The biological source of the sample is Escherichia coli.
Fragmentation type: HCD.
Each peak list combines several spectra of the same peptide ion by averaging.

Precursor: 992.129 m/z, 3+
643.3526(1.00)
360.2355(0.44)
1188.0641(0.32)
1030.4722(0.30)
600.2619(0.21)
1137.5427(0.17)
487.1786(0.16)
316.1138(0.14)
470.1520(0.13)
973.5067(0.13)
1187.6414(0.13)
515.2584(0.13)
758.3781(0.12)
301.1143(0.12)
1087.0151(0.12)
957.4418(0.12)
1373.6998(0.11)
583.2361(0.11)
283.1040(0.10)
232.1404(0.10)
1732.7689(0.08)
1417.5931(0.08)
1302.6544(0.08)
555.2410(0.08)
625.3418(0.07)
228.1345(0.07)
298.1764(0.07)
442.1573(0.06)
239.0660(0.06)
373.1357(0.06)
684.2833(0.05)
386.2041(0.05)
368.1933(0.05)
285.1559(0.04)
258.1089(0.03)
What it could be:
* DAEGNITTIFC[+57.0215]TYDADTLSKDPADGRK (0.99)
Modifications: carbamidomethylation on C11
Theoretical neutral mass: 2973.3662 Da
Intensity explained: 84%
Species: Escherichia coli
Order not fixed by the main ion series: D1-E3, F10-D14, T17-L18, S19-K20, P22-D24, G25-K27
Explained peaks:
360.2355  y3 +GRK
643.3526  y6 +PAD
758.3781  y7 +D
973.5067  y9 +SK
1187.6414  y11 +TL
1302.6544  y12 +D
1373.6998  y13 +A
1030.4722  y18^2+
1087.0151  y19^2+ +I
1137.5427  y20^2+ +T
1188.0641  y21^2+ +T
316.1138  b3 +DAE
373.1357  b4 +G
487.1786  b5 +N
600.2619  b6 +I
625.3418  y6-18
470.1520  b5-17
583.2361  b6-17
684.2833  b7-17
228.1345  int(NI)
258.1089  int(AEG)
283.1040  int(EGN-18)
285.1559  int(GNI)
301.1143  int(EGN)
386.2041  int(GNIT)